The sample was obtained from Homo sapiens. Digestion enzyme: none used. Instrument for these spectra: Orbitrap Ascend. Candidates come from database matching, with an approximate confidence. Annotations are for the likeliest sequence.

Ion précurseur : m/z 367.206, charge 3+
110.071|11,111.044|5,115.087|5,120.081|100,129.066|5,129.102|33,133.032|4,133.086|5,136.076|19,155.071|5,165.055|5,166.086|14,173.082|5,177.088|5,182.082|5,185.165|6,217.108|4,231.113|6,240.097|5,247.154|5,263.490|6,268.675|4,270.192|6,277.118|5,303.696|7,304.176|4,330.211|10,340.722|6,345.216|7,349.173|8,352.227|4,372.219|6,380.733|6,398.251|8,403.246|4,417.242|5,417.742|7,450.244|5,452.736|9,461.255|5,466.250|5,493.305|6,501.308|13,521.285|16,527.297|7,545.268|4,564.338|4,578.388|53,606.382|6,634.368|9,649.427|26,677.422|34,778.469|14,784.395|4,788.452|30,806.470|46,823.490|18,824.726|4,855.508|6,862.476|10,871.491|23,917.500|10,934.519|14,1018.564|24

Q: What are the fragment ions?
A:
| m/z | ion |
|---|---|
| 166.086 | y1 |
| 493.305 | b4 |
| 247.154 | b4^2 |
| 606.382 | b5 |
| 303.696 | b5^2 |
| 677.422 | b6 |
| 806.470 | b7 |
| 934.519 | b8 |
| 277.118 | y2-NH3 |
| 330.211 | b6-H2O^2 |
| 788.452 | b7-H2O |
| 917.500 | b8-NH3 |
| 578.388 | a5 |
| 649.427 | a6 |
| 778.469 | a7 |
| 110.071 | imm(H) |
| 120.081 | imm(F) |

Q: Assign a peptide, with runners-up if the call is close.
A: AKRHLAEQF, confident, 98%

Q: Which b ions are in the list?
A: b4, b5, b6, b7 and b8.

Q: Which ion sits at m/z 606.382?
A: The peak at m/z 606.382 comes from b5, that is, the first 5 residues (AKRHL), charge 1+.

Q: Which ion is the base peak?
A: The annotation at m/z 120.081 is imm(F), which stands for the immonium ion of phenylalanine.

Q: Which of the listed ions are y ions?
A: y1.